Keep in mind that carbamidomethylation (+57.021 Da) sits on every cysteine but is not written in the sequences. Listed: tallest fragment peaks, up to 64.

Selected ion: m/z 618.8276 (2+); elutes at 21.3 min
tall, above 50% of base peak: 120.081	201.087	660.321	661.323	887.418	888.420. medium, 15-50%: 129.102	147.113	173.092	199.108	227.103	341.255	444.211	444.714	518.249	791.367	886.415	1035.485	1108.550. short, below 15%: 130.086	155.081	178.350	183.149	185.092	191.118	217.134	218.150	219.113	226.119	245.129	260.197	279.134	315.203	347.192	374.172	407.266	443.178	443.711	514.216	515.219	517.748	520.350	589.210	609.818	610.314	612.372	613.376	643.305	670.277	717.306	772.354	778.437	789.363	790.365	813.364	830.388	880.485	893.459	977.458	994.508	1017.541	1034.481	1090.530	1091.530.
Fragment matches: imm F (120.081); y1-H2O (129.102); y1 (147.113); y9 (1108.550); b7 (830.388); p-NH3++ (610.314); b8 (977.458); y3 (407.266); y1-NH3 (130.086); y8 (994.508); y2 (260.197); b2-NH3 (226.119); b6 (717.306); p-H2O++ (609.818); y9-NH3 (1091.530); y6 (778.437); b7-NH3 (813.364); y4 (520.350); y7 (893.459)
Interpretation: KNTDEEIFIK [99%]
Molecular formula: C55H89N13O19
Calculated mass: 1235.6398 Da
Precursor error: +0.7 ppm
Share of listed intensity explained: 27%
Bond coverage: 8 of 9
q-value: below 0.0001
From protein: RGG repeats nuclear RNA binding protein C (RGGC, Q9LVT8)
Protein positions: 272-281
Neutral mass: 1235.641 Da
Order not shown by the fragments: none
Probable second peptide in the scan: AEFPEPSEEAK (2+, m/z 617.29): b2 (201.087); y2 (218.150); y3 (347.192); y6 (660.321); y7 (789.363); y8 (886.415)

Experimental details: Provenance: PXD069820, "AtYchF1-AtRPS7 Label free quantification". Species sampled: Arabidopsis thaliana. Protease: trypsin. The instrument was Orbitrap Fusion Lumos, and the fragmentation method was HCD.